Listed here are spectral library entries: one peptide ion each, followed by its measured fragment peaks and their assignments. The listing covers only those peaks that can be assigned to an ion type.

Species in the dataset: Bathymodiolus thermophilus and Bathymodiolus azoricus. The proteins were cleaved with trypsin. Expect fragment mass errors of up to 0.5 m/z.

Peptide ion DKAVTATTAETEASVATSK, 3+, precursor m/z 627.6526
335.31;0.58 = y3
406.33;0.48 = y4
414.42;0.23 = b4
421.47;0.32 = b9-H2O++
505.33;0.27 = y5
545.46;0.28 = b11++
592.37;0.74 = y6
593.43;0.25 = y6 M+1
600.94;0.49 = b12-H2O++
609.74;1.00 = b12++
636.45;0.22 = b13-H2O++
645.43;0.20 = b13++ or y7-H2O
663.44;0.92 = y7
680.03;0.36 = b14-H2O++
725.58;0.31 = y15-H2O++
729.56;0.57 = b15-H2O++
738.60;0.34 = b15++
765.09;0.73 = b16-H2O++
774.19;0.87 = b16++
788.63;0.32 = b8
792.44;0.38 = y8
815.62;0.19 = b17-H2O++
824.63;0.38 = b17++
859.42;0.28 = b9
893.46;0.28 = y9
1004.52;0.19 = y10-H2O
ID confidence: very high

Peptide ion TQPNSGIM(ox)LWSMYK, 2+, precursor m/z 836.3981
722.03;1.00 = y12++
1442.63;0.15 = y12
1443.66;0.15 = y12 M+1
ID confidence: very high

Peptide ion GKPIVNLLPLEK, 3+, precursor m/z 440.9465
186.20;0.10 = b2
243.84;0.12 = y4++
300.28;0.05 = y5++
305.20;0.05 = b6++
347.92;0.11 = y6-H2O++
356.89;0.04 = y6++
361.96;0.31 = b7++
413.86;0.19 = y7++
418.34;0.44 = b8++
422.31;0.12 = y11+++
486.34;1.00 = y4
487.35;0.19 = y4 M+1
495.31;0.08 = b5
559.51;0.05 = y10-H2O++
568.31;0.07 = y10++
588.05;0.10 = b11++
599.44;0.23 = y5
600.46;0.07 = y5 M+1
712.51;0.09 = y6
722.58;0.06 = b7
835.65;0.05 = b8
ID confidence: very high

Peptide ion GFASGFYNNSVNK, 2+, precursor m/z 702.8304
261.25;0.09 = y2
276.22;0.12 = b3
360.32;0.06 = y3
363.31;0.10 = b4
420.27;0.06 = b5
447.36;0.12 = y4
549.24;0.18 = b6-H2O
561.34;0.09 = y5
565.40;0.16 = y10++
567.28;0.24 = b6
600.90;0.50 = y11++
675.32;0.43 = y6
676.42;0.13 = y6 M+1
694.01;1.00 = precursor-H2O++
712.51;0.08 = b7-H2O
730.35;0.12 = b7
821.38;0.06 = y7-NH3
838.43;0.74 = y7
839.44;0.24 = y7 M+1
985.53;0.27 = y8
986.52;0.12 = y8 M+1
1042.47;0.51 = y9
1043.49;0.14 = y9 M+1
1127.50;0.13 = b11-NH3
1129.51;0.36 = y10
1130.56;0.20 = y10 M+1
1144.58;0.12 = b11
1200.64;0.11 = y11
1258.60;0.07 = b12
ID confidence: very high